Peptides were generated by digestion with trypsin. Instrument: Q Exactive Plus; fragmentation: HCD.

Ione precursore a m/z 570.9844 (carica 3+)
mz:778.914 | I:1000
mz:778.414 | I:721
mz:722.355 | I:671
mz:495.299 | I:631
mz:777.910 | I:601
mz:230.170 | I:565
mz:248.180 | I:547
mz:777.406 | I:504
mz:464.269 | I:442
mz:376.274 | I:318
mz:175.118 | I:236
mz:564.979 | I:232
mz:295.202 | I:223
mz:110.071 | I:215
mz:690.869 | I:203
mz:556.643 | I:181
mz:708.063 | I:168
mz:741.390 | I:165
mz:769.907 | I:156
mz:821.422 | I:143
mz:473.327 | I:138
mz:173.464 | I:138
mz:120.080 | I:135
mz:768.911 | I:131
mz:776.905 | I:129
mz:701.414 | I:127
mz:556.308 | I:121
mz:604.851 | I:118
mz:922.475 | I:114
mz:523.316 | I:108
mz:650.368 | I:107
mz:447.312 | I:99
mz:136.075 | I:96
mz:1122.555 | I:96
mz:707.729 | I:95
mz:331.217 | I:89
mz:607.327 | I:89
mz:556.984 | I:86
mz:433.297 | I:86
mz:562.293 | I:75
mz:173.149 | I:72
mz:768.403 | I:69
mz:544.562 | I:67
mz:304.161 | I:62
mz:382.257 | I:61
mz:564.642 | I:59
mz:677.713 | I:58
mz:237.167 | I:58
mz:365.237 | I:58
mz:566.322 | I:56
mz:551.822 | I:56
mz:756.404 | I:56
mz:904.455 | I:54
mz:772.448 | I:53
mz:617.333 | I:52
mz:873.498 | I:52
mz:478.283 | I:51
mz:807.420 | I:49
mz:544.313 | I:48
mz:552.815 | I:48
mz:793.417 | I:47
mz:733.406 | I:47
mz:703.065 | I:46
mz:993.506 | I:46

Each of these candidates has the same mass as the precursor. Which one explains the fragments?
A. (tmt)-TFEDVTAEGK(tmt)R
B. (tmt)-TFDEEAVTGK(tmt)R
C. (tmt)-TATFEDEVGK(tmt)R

(tmt)-TFEDVTAEGK(tmt)R (A).

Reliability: near certain, 99%
Matched peaks: 120.080 immonium F | 175.118 y1 | 230.170 tag ion | 295.202 y3++ | 331.217 b1 | 478.283 b2 | 495.299 y7++ | 552.815 y8++ | 564.979 prec-H2O+++ | 607.327 b3 | 617.333 y9++ | 690.869 y10++ | 701.414 y4-NH3 | 722.355 b4 | 768.911 b10++ | 772.448 y5-NH3 | 821.422 b5 | 873.498 y6-NH3 | 904.455 b6-H2O | 922.475 b6 | 993.506 b7 | 1122.555 b8